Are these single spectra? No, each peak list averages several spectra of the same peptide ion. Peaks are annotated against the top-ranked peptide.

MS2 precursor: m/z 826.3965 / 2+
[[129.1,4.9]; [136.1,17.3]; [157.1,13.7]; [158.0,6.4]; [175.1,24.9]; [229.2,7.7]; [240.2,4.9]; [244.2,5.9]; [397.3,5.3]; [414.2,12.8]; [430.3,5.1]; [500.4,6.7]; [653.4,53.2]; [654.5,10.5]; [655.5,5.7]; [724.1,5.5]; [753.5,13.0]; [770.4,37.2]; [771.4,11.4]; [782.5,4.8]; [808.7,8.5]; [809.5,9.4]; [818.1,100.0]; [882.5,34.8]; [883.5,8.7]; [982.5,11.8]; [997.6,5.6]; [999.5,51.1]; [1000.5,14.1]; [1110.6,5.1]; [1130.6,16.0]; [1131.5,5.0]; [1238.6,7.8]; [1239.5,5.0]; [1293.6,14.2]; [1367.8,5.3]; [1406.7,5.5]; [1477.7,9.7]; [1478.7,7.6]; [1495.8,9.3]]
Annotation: 653.4 = y_5 | 999.5 = b_8 | 770.4 = b_6 | 882.5 = y_7 | 175.1 = y_1 | 136.1 = Y immonium | 1130.6 = b_9 | 1293.6 = b_10 | 1000.5 = b_8 13C | 157.1 = y_1-H2O | 753.5 = b_6-NH3 | 414.2 = b_3 | 982.5 = b_8-NH3 | 771.4 = b_6 13C | 654.5 = y_5 13C | 1477.7 = b_12 | 1495.8 = y_12 | 883.5 = y_7 13C | 1238.6 = y_10 | 229.2 = y_2-NH3 | 500.4 = b_8 2+ | 997.6 = y_8 | 1406.7 = b_11 | 1367.8 = y_11 | 397.3 = b_3-NH3 | 1110.6 = y_9 | 1131.5 = b_9 13C | 1239.5 = y_10 13C | 129.1 = a_1
First choice: RQEQIDNDMYLAR
Match confidence: almost certain, 99%
Could also be: none found
Modified residues: none
Elemental formula: C68H110N22O24S
Matched intensity: 72%
Residues the ladder does not order: N7-D8

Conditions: organism=Zea mays. The fragmentation method was HCD. Low-resolution MS/MS; allow 0.5 m/z on fragment masses.